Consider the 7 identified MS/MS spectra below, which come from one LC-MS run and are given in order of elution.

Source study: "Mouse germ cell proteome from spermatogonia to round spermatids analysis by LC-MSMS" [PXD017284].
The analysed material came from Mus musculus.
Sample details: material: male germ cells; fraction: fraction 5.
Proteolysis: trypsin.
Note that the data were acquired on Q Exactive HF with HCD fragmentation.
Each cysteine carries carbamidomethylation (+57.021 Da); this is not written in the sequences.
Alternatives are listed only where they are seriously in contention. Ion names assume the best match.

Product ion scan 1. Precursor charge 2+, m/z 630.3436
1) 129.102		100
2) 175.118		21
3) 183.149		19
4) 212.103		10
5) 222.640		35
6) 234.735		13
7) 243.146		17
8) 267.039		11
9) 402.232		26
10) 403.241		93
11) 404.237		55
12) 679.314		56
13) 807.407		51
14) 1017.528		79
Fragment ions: 175.118: y1 | 679.314: y6 | 807.407: y7 | 243.146: b2
Ranking:
  KNPIKFEGGNR	0.90
PTMs: none | Formula: C55H90N18O16 | Share of listed intensity explained: 25% | Bond coverage: 4 of 10 | From protein: Protein disulfide-isomerase A4 (Pdia4, P08003) | Measured neutral mass: 1258.673 Da | Order not fixed by the main ion series: K1-N2, P3-I4, F6-N10

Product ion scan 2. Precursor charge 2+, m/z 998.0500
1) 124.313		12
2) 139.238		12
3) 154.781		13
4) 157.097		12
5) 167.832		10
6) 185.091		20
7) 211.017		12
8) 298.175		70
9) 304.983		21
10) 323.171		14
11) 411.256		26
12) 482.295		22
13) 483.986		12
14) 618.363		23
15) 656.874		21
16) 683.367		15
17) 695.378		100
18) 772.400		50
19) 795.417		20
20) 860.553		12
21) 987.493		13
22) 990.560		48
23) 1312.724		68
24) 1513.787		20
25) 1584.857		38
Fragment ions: 695.378: y6 | 990.560: y9 | 1312.724: y12 | 656.874: y12(2+) | 1513.787: y15 | 1584.857: y16 | 185.091: b2 | 298.175: b3 | 411.256: b4 | 482.295: b5 | 683.367: b8 | 157.097: a2 | 323.171: int. PPQ
Ranking:
  SPLLAGGSPPQPVVPAHKDK	0.90
PTMs: none | Formula: C90H147N25O26 | Share of listed intensity explained: 69% | Bond coverage: 7 of 19 | From protein: Nucleoporin NUP35 (Nup35, Q8R4R6) | Measured neutral mass: 1994.085 Da | Order not fixed by the main ion series: S1-P2, G6-S8, P9-Q11, P12-V14, P15-K20

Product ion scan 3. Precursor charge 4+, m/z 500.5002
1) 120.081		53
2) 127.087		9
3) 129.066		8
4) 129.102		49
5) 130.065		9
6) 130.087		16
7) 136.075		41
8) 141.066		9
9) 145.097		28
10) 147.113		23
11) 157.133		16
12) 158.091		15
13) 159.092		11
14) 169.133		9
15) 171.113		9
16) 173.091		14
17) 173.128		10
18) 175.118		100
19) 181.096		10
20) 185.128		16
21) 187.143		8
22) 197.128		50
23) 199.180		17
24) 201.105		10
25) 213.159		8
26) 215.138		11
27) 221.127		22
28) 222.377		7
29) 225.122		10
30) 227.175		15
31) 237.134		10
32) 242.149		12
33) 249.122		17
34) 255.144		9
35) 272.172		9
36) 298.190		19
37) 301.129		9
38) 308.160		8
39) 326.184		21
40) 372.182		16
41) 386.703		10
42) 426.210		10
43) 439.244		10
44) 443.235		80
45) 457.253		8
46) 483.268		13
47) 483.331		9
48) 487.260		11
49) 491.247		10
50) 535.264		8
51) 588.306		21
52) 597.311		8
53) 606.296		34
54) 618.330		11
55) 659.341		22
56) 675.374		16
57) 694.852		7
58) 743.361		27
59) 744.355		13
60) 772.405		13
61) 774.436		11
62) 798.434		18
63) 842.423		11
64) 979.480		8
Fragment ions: 175.118: y1 | 443.235: y4 | 606.296: y5 | 743.361: y6 | 372.182: y6(2+) | 842.423: y7 | 979.480: y8 | 597.311: y10(2+) | 225.122: b2 | 158.091: y1-NH3 | 426.210: y4-NH3 | 588.306: y10-H2O(2+) | 308.160: b3-H2O | 197.128: a2 | 136.075: Y immonium
Ranking:
  [Gln->pyro-Glu]-QLTANTGHTIHVHYPGNR	0.90
PTMs: cyclisation to pyroglutamate on the N-terminus | Formula: C87H131N29O26 | Share of listed intensity explained: 39% | Bond coverage: 8 of 17 | From protein: E3 ubiquitin-protein ligase HUWE1 (Huwe1, Q7TMY8) | Measured neutral mass: 1997.972 Da | Order not fixed by the main ion series: Q1-L2, T3-H8, T9-I10, P15-N17

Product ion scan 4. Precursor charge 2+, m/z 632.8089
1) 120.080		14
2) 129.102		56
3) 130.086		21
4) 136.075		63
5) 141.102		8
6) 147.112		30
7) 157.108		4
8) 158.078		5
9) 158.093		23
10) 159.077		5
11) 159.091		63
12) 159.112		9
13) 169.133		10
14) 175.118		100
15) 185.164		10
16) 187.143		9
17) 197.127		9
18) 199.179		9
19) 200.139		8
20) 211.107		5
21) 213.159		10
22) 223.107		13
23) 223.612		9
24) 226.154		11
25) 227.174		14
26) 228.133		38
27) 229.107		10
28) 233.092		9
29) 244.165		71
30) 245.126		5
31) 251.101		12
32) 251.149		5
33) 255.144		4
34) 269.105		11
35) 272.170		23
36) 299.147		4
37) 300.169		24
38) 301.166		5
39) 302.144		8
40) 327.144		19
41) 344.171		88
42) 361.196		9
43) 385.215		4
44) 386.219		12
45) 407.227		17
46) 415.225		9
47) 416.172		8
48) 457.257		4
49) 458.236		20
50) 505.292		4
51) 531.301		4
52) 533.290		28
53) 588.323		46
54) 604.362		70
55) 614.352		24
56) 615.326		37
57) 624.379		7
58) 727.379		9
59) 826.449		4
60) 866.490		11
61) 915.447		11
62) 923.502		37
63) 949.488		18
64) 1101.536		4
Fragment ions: 147.112: y1 | 624.379: y5 | 915.447: y7 | 251.101: b2 | 129.102: y1-H2O | 130.086: y1-NH3 | 233.092: b2-H2O | 223.107: a2 | 136.075: Y immonium
Ranking:
  YSVCMHNLIK	0.98
PTMs: only the fixed ones | Formula: C55H89N15O15S2 | Share of listed intensity explained: 18% | Bond coverage: 4 of 9 | From protein: Testis-expressed protein 11 (Tex11, Q14AT2) | Measured neutral mass: 1263.603 Da | Order not fixed by the main ion series: Y1-S2, C4-M5, H6-I9

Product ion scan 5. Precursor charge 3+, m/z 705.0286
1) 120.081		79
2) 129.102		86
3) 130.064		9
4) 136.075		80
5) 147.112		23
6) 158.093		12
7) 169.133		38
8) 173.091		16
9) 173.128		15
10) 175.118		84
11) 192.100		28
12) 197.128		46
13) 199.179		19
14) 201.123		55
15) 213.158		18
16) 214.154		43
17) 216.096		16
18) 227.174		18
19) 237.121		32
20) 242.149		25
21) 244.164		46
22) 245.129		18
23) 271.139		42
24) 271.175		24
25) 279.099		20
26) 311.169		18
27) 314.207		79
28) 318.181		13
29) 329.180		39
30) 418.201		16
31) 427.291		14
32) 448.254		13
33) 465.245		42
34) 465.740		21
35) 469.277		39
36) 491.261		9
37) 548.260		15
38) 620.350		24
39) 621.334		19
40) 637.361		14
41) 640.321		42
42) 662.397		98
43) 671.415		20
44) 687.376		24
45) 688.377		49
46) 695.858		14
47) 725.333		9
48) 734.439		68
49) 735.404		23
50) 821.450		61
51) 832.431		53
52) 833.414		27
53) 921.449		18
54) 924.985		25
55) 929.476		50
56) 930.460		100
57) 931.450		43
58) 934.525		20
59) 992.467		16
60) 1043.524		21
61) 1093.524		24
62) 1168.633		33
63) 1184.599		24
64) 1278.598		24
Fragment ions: 175.118: y1 | 620.350: y5 | 832.431: y7 | 929.476: y8 | 465.245: y8(2+) | 1043.524: y9 | 924.985: y17(2+) | 621.334: b5 | 311.169: b5(2+) | 1184.599: b11 | 158.093: y1-NH3 | 271.175: y2-NH3 | 237.121: a2 | 120.081: F immonium | 136.075: Y immonium
Ranking:
  YTSLRPGPPTNPPDFQGLR	0.90
PTMs: none | Formula: C95H145N27O28 | Share of listed intensity explained: 27% | Bond coverage: 7 of 18 | From protein: Centrobin (Cntrob, Q8CB62) | Measured neutral mass: 2112.064 Da | Order not fixed by the main ion series: Y1-T2, S3-R5, P6-T10, P13-D14, F15-L18

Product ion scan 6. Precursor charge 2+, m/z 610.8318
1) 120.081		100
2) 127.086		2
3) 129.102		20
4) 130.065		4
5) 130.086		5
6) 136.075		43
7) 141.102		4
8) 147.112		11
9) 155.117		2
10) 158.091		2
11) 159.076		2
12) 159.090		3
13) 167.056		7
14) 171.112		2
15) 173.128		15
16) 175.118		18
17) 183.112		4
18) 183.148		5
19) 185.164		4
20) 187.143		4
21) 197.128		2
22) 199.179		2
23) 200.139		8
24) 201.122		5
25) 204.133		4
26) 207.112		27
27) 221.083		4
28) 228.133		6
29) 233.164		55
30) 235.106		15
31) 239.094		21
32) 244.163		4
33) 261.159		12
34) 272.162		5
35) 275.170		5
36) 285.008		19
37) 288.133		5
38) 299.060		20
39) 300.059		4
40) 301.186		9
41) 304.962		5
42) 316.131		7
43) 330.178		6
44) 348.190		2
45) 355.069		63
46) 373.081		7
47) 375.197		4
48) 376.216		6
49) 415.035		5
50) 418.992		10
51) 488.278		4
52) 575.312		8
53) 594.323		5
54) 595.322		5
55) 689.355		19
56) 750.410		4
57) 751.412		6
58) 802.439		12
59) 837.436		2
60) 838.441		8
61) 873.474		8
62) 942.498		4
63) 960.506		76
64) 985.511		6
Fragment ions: 175.118: y1 | 375.197: y3 | 488.278: y4 | 575.312: y5 | 689.355: y6 | 802.439: y7 | 873.474: y8 | 960.506: y9 | 261.159: b2 | 348.190: b3 | 158.091: y1-NH3 | 942.498: y9-H2O | 330.178: b3-H2O | 233.164: a2 | 159.076: int. SA | 173.128: int. IS-CO | 183.112: int. IS-H2O | 200.139: int. LN-CO | 201.122: int. IS | 228.133: int. LN | 120.081: F immonium
Ranking:
  FISALNSIAER	0.99
PTMs: none | Formula: C54H89N15O17 | Share of listed intensity explained: 48% | Bond coverage: 8 of 10 | From protein: DNA helicase MCM8 (Mcm8, Q9CWV1) | Measured neutral mass: 1219.649 Da | Order not fixed by the main ion series: F1-I2, A9-E10

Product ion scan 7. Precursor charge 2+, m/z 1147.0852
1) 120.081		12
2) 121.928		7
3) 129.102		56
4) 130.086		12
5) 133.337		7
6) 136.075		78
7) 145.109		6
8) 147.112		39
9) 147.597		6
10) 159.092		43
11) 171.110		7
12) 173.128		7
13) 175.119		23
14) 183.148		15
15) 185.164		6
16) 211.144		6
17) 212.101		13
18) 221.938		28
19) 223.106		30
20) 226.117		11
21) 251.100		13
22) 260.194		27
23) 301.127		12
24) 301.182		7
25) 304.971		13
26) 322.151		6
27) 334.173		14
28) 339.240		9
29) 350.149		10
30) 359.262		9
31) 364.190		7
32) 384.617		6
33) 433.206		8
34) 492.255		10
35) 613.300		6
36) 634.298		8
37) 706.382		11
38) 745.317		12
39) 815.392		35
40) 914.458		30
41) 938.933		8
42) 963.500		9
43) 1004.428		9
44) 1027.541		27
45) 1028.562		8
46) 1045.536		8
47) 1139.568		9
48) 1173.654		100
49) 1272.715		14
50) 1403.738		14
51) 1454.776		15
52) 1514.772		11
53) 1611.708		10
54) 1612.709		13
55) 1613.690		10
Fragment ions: 147.112: y1 | 260.194: y2 | 359.262: y3 | 706.382: y6 | 963.500: y8 | 1173.654: y10 | 1272.715: y11 | 1403.738: y12 | 171.110: b2 | 334.173: b3 | 634.298: b5 | 129.102: y1-H2O | 130.086: y1-NH3 | 1514.772: y13-NH3 | 745.317: b6-NH3 | 1004.428: b8-NH3 | 183.148: int. PI-CO | 211.144: int. PI | 301.127: int. WN | 322.151: int. YW-CO | 350.149: int. YW | 136.075: Y immonium | 159.092: W immonium
Ranking:
  LGYWNQQMVPIKEMTDVLK	0.99
PTMs: none | Formula: C104H165N25O29S2 | Share of listed intensity explained: 56% | Bond coverage: 11 of 18 | Measured neutral mass: 2292.156 Da | Order not fixed by the main ion series: L1-G2, W4-N5, P10-I11, K12-E13, M14-D16